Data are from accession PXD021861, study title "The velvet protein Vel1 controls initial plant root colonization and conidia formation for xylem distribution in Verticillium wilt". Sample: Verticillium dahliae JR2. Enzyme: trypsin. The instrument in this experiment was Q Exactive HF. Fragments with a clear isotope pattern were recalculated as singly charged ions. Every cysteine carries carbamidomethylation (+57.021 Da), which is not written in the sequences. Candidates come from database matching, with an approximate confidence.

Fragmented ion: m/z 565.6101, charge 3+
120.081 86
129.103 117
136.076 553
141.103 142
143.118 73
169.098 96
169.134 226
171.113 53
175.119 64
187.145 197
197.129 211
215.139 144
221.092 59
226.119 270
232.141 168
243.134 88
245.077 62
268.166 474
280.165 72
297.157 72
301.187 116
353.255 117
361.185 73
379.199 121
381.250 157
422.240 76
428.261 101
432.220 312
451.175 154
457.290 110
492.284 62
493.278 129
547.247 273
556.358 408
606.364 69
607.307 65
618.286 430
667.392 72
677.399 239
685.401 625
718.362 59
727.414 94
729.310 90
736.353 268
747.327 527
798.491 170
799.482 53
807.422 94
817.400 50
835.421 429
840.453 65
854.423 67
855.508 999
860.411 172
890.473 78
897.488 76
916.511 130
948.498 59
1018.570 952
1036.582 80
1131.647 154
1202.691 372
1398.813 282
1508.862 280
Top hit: KYSIDEVIEADAEGR (0.99)
PTMs: none
Elemental formula: C72H115N19O28
Calculated monoisotopic mass: 1693.8159 Da
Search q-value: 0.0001
Observed mass: 1693.808 Da
Fragment annotation:
m/z 175.119: y1
m/z 232.141: y2
m/z 361.185: y3
m/z 432.220: y4
m/z 547.247: y5
m/z 618.286: y6
m/z 747.327: y7
m/z 860.411: y8
m/z 379.199: b3
m/z 492.284: b4
m/z 607.307: b5
m/z 736.353: b6
m/z 835.421: b7
m/z 948.498: b8
m/z 807.422: a7
m/z 136.076: imm. Y